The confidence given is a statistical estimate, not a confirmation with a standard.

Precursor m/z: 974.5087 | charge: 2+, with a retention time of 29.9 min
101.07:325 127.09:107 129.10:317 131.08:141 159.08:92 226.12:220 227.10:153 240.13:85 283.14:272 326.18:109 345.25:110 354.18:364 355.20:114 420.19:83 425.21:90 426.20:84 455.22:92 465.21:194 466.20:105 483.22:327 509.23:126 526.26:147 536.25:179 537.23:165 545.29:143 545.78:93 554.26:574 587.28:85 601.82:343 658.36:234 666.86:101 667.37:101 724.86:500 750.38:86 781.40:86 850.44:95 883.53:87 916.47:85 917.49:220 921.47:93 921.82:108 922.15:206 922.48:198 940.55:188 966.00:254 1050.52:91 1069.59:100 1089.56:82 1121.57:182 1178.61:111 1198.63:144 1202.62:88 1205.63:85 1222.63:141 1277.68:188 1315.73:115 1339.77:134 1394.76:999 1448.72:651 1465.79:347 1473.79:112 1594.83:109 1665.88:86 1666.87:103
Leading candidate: GPQAEAPVEEGPQLAEKVV
Confidence: 0.99
Close rivals: -
Modifications: none | Elemental formula: C85H138N22O30 | Monoisotopic mass: 1946.9949 Da | Precursor error: +4.1 ppm | Intensity explained: 47% | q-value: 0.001 | Protein's organism: Akkermansia muciniphila | Order not shown by the fragments: G1-Q3, P7-V8, P12-E16, K17-V19
Ion assignments:
101.07 325 imm. Q
127.09 107 a2+
129.10 317 ?
131.08 141 ?
159.08 92 ?
226.12 220 int PQ
227.10 153 ?
240.13 85 ?
283.14 272 b3+
326.18 109 a4+
345.25 110 y3+
354.18 364 b4+
355.20 114 ?
420.19 83 ?
425.21 90 ?
426.20 84 int PQAE
455.22 92 ?
465.21 194 b5-H2O+
466.20 105 b5-NH3+
483.22 327 b5+
509.23 126 ?
526.26 147 a6+
536.25 179 b6-H2O+
537.23 165 b6-NH3+
545.29 143 ?
545.78 93 ?
554.26 574 b6+
587.28 85 ?
601.82 343 ?
658.36 234 ?
666.86 101 ?
667.37 101 ?
724.86 500 ?
750.38 86 b8+
781.40 86 ?
850.44 95 ?
883.53 87 y8+
916.47 85 ?
917.49 220 ?
921.47 93 ?
921.82 108 ?
922.15 206 ?
922.48 198 ?
940.55 188 y9+
966.00 254 ?
1050.52 91 ?
1069.59 100 y10+
1089.56 82 ?
1121.57 182 ?
1178.61 111 ?
1198.63 144 y11+
1202.62 88 ?
1205.63 85 ?
1222.63 141 ?
1277.68 188 ?
1315.73 115 ?
1339.77 134 ?
1394.76 999 y13+
1448.72 651 ?
1465.79 347 y14+
1473.79 112 ?
1594.83 109 y15+
1665.88 86 y16+
1666.87 103 y16+ iso1

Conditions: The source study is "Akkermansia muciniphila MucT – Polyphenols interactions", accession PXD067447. Species sampled: Akkermansia muciniphila ATCC BAA-835. Sample details: strain: MucT (ATCC BAA-835); material: cells; medium: basal medium; treatment: vehicle control; time: 12 h. Protein digestion was performed with trypsin. Tandem mass spectra were obtained on Orbitrap Exploris 480 by means of HCD fragmentation.